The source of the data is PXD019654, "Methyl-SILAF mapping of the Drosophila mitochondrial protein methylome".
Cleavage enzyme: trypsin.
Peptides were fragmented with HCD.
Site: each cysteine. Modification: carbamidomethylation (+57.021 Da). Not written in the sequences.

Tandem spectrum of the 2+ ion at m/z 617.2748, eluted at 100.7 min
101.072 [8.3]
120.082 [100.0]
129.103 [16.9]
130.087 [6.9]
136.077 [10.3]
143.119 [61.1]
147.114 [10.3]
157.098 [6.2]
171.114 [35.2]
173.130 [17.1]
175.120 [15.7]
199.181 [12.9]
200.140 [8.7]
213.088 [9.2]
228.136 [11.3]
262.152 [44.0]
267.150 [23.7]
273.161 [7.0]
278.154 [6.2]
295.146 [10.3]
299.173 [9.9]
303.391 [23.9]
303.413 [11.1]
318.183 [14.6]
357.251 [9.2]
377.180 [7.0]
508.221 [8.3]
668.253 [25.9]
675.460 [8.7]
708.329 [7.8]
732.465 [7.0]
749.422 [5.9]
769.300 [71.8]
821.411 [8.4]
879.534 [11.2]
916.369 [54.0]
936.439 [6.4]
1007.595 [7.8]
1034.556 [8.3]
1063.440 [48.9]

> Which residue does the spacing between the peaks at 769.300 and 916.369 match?
Measured gap 147.069 versus residue mass 147.068: a match to phenylalanine (F).

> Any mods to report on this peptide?
Modifications to report: none.

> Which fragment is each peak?
120.082 (imm(F)) | 143.119 (a2) | 171.114 (b2) | 175.120 (y1) | 262.152 (y2) | 267.150 (int FF-CO) | 295.146 (int FF) | 318.183 (b3) | 377.180 (y3) | 508.221 (y4) | 668.253 (y5) | 769.300 (y6) | 916.369 (y7) | 1063.440 (y8)

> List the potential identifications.
- AVFFTCMDSR (secure, 99%)

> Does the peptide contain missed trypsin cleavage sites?
No missed sites.

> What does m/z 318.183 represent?
For m/z 318.183, the assignment is b3: the first 3 residues (AVF), charge 1+.